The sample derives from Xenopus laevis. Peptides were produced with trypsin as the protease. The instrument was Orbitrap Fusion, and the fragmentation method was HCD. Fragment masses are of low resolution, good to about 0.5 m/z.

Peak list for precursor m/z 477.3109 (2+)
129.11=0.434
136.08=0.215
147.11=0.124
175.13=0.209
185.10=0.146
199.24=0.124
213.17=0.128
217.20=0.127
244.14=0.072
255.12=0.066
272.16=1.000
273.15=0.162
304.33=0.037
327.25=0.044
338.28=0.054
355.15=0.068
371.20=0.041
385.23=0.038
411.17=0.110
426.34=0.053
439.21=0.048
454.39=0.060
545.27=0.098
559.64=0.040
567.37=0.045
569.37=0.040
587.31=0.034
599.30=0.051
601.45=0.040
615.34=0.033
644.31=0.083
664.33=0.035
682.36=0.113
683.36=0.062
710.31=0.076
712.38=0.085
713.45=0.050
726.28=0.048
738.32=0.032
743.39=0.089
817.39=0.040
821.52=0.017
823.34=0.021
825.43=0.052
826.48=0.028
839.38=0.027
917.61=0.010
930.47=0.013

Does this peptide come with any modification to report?
Nope.

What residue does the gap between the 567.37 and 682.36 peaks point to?
The distance between the peaks is 114.99, which fits the residue mass of aspartate (D), 115.03.

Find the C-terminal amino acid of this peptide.
It is arginine (R).

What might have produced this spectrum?
#1 KLLVIDPR 90%

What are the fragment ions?
272.16 y2, 175.13 y1, 682.36 b6, 712.38 y6, 355.15 b3, 255.12 y2-NH3, 683.36 b6 isotope, 454.39 b4, 338.28 b3-NH3, 426.34 a4, 825.43 y7, 599.30 y5, 713.45 y6 isotope, 567.37 b5, 327.25 a3, 664.33 b6-H2O, 826.48 y7 isotope

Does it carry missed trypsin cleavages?
No cut occurred after K1, so the count is 1.

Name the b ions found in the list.
b3, b4, b5 and b6.

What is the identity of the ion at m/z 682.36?
m/z 682.36, ion b6, the first 6 residues (KLLVID), charge 1+.